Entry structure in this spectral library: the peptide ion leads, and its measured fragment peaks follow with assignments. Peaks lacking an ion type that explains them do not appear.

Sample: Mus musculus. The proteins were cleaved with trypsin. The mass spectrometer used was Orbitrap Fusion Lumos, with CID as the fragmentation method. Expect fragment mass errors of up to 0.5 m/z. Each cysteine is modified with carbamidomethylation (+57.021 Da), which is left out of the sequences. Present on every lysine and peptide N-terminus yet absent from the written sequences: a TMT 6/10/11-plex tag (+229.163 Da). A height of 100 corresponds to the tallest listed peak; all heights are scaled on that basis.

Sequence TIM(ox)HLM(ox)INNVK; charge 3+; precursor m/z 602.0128
364.70 13 [b(4)²⁺] / 376.22 100 [y(1)] / 421.35 18 [b(5)²⁺] / 494.89 47 [b(6)²⁺] / 538.70 16 [y(7)²⁺]
551.32 24 [b(7)²⁺] / 589.32 22 [y(3)] / 665.32 18 [b(9)²⁺] / 703.34 29 [y(4)] / 728.34 12 [b(4)]
816.47 27 [y(5)] / 963.53 18 [y(6)]
ID confidence: 0.99

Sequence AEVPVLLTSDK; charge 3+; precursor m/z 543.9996
376.31 35 [y(1)] / 387.91 23 [y(5)-H2O²⁺] / 396.97 15 [y(5)²⁺] / 419.89 40 [b(6)²⁺] / 430.28 16 [b(2)]
444.47 17 [y(6)-H2O²⁺] / 473.31 21 [y(2)-H2O] / 476.43 62 [b(7)²⁺] / 491.33 52 [y(2)] / 492.35 12 [y(2) isotope]
527.00 100 [b(8)²⁺] / 529.32 19 [b(3)] / 538.00 19 [parent-H2O³⁺] / 561.57 66 [b(9)-H2O²⁺] / 578.30 48 [y(3)]
579.31 12 [y(3) isotope] / 679.35 32 [y(4)] / 725.42 24 [b(5)] / 838.56 31 [b(6)] / 839.50 13 [b(6) isotope]
ID confidence: 0.99